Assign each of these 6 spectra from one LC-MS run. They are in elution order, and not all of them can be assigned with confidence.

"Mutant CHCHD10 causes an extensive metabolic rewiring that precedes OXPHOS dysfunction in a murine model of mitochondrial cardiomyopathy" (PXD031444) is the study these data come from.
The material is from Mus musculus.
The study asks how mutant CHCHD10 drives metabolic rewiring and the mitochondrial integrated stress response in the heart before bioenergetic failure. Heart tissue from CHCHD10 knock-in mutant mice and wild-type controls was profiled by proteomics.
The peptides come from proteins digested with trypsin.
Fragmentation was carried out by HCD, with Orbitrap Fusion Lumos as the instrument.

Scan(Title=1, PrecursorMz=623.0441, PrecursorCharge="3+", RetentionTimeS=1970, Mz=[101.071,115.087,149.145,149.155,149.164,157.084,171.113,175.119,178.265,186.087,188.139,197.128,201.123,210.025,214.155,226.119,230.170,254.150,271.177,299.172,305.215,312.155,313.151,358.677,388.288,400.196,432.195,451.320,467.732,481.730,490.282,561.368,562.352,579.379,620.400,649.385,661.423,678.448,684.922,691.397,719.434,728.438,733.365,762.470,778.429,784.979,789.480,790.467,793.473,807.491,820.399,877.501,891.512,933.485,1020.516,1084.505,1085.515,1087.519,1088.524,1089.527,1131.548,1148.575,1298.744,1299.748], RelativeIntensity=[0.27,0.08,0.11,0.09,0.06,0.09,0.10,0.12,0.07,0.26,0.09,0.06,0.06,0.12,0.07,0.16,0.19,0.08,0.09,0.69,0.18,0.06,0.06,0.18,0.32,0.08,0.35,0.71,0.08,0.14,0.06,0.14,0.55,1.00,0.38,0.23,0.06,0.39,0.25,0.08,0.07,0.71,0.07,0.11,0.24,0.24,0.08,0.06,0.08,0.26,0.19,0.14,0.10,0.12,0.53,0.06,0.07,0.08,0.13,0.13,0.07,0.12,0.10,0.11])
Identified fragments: {"y1 +K[TMTpro]": 451.320, "y2 +Q": 579.379, "y3 +V": 678.448, "y4 +E": 807.491, "y5++ +K[TMTpro]": 620.400, "y6++ +E": 684.922, "y7++ +S": 728.438, "y8++ +L": 784.979, "b2 +IG": 171.113, "b3 +Q": 299.172, "y2-H2O": 561.368, "y2-NH3": 562.352, "y3-NH3": 661.423, "y4-H2O": 789.480, "y4-NH3": 790.467, "y7-H2O++": 719.434, "a3": 271.177, "internal-GQ": 186.087, "internal-LS": 201.123, "internal-SEK[TMTpro]": 649.385, "internal-EK[TMTpro]E": 691.397, "internal-LSEK[TMTpro]": 762.470, "internal-SEK[TMTpro]E": 778.429, "imm Q": 101.071, "whole tag": 305.215}
Likeliest peptide: IGQLSEK[TMTpro]EVQK[TMTpro]
Confidence: 0.99

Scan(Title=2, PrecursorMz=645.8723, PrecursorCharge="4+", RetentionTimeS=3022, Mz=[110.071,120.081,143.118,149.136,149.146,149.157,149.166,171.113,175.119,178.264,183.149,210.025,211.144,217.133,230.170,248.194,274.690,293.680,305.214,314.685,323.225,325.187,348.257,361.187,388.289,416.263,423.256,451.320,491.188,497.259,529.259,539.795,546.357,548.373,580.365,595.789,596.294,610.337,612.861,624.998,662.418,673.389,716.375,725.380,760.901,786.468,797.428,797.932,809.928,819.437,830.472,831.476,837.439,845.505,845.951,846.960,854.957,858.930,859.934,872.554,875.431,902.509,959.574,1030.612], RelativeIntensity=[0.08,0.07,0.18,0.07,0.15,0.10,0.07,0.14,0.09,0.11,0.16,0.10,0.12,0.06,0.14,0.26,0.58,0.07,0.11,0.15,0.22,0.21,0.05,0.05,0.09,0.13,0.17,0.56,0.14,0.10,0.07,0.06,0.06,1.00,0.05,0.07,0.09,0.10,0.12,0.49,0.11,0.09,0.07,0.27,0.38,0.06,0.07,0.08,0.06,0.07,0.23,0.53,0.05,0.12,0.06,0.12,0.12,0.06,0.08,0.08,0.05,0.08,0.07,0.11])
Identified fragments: {"y1 +K[TMTpro]": 451.320, "y2 +P": 548.373, "y2++": 274.690, "y3 +N": 662.418, "y5 +PL": 872.554, "b12++": 819.437, "b13++ +A": 854.957, "b13-H2O++": 845.951, "internal-PLN": 325.187, "imm H": 110.071, "whole tag": 305.214}
Likeliest peptide: [TMTpro]-VAPEEH[Oxidation]PTLLTEAPLNPK[TMTpro]
Confidence: 0.20
Also possible: [TMTpro]-VAPEEHP[Oxidation]TLLTEAPLNPK[TMTpro] (confidence 0.15)
These differ only in where the modification sits.

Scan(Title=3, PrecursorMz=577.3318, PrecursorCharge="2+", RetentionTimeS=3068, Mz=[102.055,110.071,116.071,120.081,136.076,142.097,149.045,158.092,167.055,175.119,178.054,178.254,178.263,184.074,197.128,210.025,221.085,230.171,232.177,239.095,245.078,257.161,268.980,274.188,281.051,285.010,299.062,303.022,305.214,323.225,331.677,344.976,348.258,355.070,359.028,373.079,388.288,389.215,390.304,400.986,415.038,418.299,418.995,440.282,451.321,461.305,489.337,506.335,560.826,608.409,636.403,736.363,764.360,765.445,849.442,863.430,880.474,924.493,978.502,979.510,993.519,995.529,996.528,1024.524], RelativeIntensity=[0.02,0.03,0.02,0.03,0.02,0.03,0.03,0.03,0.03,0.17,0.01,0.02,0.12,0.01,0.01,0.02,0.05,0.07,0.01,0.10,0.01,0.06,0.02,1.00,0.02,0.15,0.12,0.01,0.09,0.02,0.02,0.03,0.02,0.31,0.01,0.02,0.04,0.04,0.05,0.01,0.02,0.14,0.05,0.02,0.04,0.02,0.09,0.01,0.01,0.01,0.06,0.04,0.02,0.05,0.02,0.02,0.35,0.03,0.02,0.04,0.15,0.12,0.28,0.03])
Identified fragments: {"y1 +R": 175.119, "y2 +V": 274.188, "y3 +D": 389.215, "y6 +AFE": 736.363, "b1 +[TMTpro]-I": 418.299, "b2 +A": 489.337, "b3 +F": 636.403, "b4 +E": 765.445, "b5 +D": 880.474, "y1-NH3": 158.092, "y2-NH3": 257.161, "a1": 390.304, "a3": 608.409, "internal-ED": 245.078, "imm E": 102.055, "imm F": 120.081, "whole tag": 305.214}
Likeliest peptide: [TMTpro]-IAFEDVR
Confidence: 0.99

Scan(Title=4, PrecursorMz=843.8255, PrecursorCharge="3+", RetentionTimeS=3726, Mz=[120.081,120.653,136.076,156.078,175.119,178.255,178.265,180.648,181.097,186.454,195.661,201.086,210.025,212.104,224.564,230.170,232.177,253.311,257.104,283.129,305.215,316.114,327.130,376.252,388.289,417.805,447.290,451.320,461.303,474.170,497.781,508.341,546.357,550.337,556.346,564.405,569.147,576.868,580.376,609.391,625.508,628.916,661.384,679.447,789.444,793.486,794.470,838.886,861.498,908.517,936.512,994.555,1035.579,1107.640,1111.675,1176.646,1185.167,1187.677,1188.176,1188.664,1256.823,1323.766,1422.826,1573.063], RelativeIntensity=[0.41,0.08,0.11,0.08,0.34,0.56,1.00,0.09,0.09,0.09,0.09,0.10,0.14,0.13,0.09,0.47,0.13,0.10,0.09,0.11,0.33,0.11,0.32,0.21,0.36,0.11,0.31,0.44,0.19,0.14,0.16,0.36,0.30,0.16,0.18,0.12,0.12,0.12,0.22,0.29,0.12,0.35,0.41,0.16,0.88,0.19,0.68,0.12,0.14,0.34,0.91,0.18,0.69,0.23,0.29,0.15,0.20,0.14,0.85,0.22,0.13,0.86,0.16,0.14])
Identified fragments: {"y1 +R": 175.119, "y4 +YVL": 550.337, "y6 +K[TMTpro]E": 1111.675, "y6++": 556.346, "y8 +PD": 1323.766, "y9 +V": 1422.826, "y12++ +EGI": 861.498, "b2 +FK[TMTpro]": 580.376, "b3 +V": 679.447, "b6 +EEG": 994.555, "b6++": 497.781, "b7 +I": 1107.640, "internal-EEG": 316.114, "imm F": 120.081, "imm Y": 136.076, "whole tag": 305.215}
Likeliest peptide: FK[TMTpro]VEEGIVPDK[TMTpro]EYVLR
Confidence: 0.99

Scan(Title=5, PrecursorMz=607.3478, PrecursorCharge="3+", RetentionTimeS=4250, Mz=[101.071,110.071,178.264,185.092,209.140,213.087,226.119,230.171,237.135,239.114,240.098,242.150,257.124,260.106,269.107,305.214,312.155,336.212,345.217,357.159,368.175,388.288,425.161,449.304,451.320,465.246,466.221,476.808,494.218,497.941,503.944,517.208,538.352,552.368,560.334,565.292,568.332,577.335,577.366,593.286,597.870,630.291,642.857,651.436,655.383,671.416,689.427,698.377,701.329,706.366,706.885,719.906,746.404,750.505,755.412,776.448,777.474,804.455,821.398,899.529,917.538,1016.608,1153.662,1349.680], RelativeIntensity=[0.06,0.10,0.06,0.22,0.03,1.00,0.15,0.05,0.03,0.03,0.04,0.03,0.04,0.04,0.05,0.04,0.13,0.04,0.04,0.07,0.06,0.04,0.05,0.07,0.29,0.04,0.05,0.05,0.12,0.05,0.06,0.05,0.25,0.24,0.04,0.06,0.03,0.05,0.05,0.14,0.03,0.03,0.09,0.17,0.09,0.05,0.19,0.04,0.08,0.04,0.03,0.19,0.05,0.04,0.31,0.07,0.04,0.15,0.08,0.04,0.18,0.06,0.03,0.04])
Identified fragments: {"y1 +K[TMTpro]": 451.320, "y2 +S": 538.352, "y3 +L": 651.436, "y4 +V": 750.505, "b2 +MQ": 260.106, "b4 +QE": 517.208, "b5 +I": 630.291, "b6 +A": 701.329, "imm Q": 101.071, "whole tag": 305.214}
Likeliest peptide: MQQEIALQQVLSK[TMTpro]
Confidence: 0.99

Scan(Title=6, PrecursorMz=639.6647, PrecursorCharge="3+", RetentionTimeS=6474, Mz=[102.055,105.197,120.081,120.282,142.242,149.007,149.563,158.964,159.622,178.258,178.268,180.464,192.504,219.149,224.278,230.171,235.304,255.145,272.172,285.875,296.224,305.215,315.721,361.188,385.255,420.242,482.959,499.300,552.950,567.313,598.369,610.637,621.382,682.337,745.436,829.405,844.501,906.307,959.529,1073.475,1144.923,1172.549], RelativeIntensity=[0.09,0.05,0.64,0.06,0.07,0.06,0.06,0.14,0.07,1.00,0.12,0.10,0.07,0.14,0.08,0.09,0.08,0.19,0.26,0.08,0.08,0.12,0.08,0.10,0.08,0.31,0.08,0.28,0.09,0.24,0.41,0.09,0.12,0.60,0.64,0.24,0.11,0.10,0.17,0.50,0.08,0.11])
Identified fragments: {"y2 +PR": 272.172, "y3 +I": 385.255, "y4 +N": 499.300, "y5 +V": 598.369, "y6 +F": 745.436, "y7 +V": 844.501, "y8 +D": 959.529, "b1 +[TMTpro]-N[Deamidated]": 420.242, "b2 +F": 567.313, "b3 +D": 682.337, "b4 +F": 829.405, "b6 +ED": 1073.475, "b7 +V": 1172.549, "y2-NH3": 255.145, "internal-FVN": 361.188, "imm E": 102.055, "imm F": 120.081, "whole tag": 305.215}
Likeliest peptide: [TMTpro]-N[Deamidated]FDFEDVFVNIPR
Confidence: 0.99